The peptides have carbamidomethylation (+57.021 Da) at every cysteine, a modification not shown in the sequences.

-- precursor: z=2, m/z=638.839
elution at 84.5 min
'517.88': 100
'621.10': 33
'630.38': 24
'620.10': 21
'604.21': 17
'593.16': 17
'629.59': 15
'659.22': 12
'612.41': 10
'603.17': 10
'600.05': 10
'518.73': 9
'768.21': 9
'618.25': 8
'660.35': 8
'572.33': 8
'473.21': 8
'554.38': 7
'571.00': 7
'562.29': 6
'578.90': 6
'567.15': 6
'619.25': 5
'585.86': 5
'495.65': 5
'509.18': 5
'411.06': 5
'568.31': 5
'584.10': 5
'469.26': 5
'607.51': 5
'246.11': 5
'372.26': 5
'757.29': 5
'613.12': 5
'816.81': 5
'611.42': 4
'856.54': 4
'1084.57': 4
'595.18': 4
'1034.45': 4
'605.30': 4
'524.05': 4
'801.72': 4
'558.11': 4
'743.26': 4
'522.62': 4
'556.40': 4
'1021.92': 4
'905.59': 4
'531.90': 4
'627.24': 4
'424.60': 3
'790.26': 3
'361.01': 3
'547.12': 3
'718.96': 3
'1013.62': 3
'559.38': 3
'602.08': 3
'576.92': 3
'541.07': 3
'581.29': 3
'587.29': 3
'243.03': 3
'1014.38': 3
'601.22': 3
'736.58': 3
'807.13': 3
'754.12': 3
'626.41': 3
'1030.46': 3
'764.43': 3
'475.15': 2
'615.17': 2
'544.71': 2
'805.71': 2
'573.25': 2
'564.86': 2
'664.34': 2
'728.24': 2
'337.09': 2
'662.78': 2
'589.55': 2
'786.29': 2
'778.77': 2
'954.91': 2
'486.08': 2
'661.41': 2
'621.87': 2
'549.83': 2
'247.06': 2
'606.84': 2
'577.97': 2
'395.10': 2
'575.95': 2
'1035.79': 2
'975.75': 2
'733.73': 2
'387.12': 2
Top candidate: ELPFMSVNLAR [99%]
PTMs: none; Formula: C57H93N15O16S; Explained intensity: 30%; Measured neutral mass: 1275.663 Da
Annotation:
243.03 b2
246.11 y2
473.21 y4
517.88 y9^2+
572.33 y5
573.25 y5 isotope
600.05 b5-H2O
601.22 b5-H2O isotope
618.25 b5
629.59 precursor-H2O^2+
659.22 y6
786.29 b7-H2O
1034.45 y9
1084.57 b10-H2O

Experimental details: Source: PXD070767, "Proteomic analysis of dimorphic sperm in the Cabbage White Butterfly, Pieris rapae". Derived from Pieris rapae rapae. Protein digestion was performed with trypsin. Spectra were acquired by CID fragmentation; the instrument was Orbitrap Fusion Lumos. Low-resolution MS/MS; allow 0.5 m/z on fragment masses.